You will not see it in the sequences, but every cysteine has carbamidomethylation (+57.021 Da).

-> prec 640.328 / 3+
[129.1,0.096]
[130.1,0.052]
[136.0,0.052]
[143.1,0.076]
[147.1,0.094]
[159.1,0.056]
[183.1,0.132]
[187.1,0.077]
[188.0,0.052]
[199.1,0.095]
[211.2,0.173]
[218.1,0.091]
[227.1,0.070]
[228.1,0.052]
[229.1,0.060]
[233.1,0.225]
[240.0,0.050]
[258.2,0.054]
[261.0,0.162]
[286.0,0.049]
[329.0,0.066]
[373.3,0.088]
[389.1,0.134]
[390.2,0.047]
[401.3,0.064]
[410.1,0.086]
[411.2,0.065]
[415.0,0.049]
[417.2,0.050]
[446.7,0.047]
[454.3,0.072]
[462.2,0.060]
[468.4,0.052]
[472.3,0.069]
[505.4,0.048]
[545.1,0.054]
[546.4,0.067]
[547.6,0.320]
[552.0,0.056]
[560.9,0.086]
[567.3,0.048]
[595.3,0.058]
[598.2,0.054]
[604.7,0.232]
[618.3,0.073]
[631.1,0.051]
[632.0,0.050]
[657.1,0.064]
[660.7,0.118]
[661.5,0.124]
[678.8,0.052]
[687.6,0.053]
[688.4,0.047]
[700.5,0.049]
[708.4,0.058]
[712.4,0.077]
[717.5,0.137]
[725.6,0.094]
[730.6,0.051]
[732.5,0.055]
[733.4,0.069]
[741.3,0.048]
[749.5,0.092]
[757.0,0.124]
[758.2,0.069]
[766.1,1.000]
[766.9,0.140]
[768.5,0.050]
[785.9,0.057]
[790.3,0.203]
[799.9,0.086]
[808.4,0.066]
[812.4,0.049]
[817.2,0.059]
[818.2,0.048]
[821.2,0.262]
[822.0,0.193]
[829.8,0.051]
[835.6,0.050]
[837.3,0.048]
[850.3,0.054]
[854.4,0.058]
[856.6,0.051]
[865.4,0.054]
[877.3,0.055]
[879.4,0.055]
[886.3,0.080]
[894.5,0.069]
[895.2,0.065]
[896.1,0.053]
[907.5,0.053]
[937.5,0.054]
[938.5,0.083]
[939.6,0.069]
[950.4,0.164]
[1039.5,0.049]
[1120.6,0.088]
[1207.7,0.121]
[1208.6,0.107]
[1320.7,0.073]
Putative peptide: MEQPIISGIAFNRDEAK (confidence 99%)
Modified residues: none
Molecular formula: C83H135N23O27S
Intensity explained: 42%
Backbone bonds with an ion: 14 of 16
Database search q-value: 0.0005
Order not shown by the fragments: G8-I9, D14-E15
Annotated peaks: {"y_1": 147.1, "y_2": 218.1, "y_4": 462.2, "y_5": 618.3, "y_6": 732.5, "y_7": 879.4, "y_8": 950.4, "y_10": 1120.6, "y_10++": 560.9, "y_11": 1207.7, "y_11++": 604.7, "y_12": 1320.7, "y_12++": 660.7, "y_13++": 717.5, "y_14++": 766.1, "y_16++": 894.5, "b_2": 261.0, "b_3": 389.1, "b_6": 712.4, "y_1-H2O": 129.1, "y_14-H2O++": 757.0, "y_15-H2O+++": 547.6, "a_2": 233.1, "b_3 iso1": 390.2, "y_11 iso1": 1208.6}

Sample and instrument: The peptides result from digestion with trypsin. These are HCD spectra acquired on Orbitrap Fusion. Fragments were measured at unit resolution, so match them within 0.5 m/z.